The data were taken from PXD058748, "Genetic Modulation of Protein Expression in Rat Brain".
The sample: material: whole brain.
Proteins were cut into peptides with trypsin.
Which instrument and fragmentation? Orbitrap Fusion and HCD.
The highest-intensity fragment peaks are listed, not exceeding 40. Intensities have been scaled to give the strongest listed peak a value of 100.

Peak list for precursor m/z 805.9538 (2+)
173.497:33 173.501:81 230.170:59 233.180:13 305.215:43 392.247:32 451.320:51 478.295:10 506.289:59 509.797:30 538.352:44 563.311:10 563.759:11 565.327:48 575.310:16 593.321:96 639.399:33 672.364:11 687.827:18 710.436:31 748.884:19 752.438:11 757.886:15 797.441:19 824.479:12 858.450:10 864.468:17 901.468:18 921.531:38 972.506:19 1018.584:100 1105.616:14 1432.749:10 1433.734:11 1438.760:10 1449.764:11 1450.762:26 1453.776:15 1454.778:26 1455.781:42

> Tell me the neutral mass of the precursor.
A neutral mass of 1609.893 Da follows from (m/z − 1.00728) × 2.

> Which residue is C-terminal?
K, that is, lysine.

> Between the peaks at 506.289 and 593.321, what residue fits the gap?
The gap amounts to 87.032; the matching residue is serine (S) at residue mass 87.032.

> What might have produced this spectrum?
1) (tmtpro)-SNSPPNATSK(tmtpro), 99%

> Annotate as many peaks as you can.
cleaved tag	305.215
b1	392.247
y1	451.320
a2	478.295
b2	506.289
y7²⁺	509.797
y2	538.352
a3	565.327
b3-H2O	575.310
b3	593.321
y3	639.399
b4-H2O	672.364
y4	710.436
p-NH3²⁺	797.441
y5	824.479
b6	901.468
y6	921.531
b7	972.506
y7	1018.584
y8	1105.616

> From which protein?
Phosphatidylinositol-3,4,5-trisphosphate-dependent Rac exchange factor 2 (Prex2, A0ABK0L6V7), residues 1448 to 1457.

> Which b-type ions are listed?
b1, b2, b3, b6 and b7.

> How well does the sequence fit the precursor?
The deviation from the calculated m/z of 805.9533 is +0.6 ppm.